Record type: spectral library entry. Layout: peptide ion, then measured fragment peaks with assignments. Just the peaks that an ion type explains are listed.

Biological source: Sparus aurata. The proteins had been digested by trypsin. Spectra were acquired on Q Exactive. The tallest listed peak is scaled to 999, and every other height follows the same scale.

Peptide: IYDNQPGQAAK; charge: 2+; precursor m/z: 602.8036
84.0451 42 imm Q-17
84.0816 105 imm K-17
86.0972 942 imm L/I
87.0560 26 imm N
88.0400 27 imm D
101.0715 73 imm Q
129.1026 149 y1-18
130.0866 74 y1-17
136.0760 842 imm Y
147.1130 141 y1
218.1503 70 y2
230.0776 51 int DN
243.1092 45 int NQ
249.1601 620 a2
251.1029 32 int YD-28
277.1551 139 b2
279.0976 62 int YD
283.1405 151 int QPG
289.1874 113 y3
354.1777 121 int PGQA
358.1359 57 int DNQ
392.1818 90 b3
393.1411 54 int YDN
400.2187 28 y4-17
417.2457 31 y4
425.2147 103 int PGQAA
474.2683 86 y5
478.2307 33 a4
506.2244 51 b4
521.2005 57 int YDNQ
554.2911 26 y6-17
571.3212 999 y6
634.2837 38 b5
682.3521 100 y7-17
699.3793 28 y7
813.4214 123 y8
911.4225 51 y9-17
928.4497 263 y9
1091.5112 60 y10
How sure: 0.99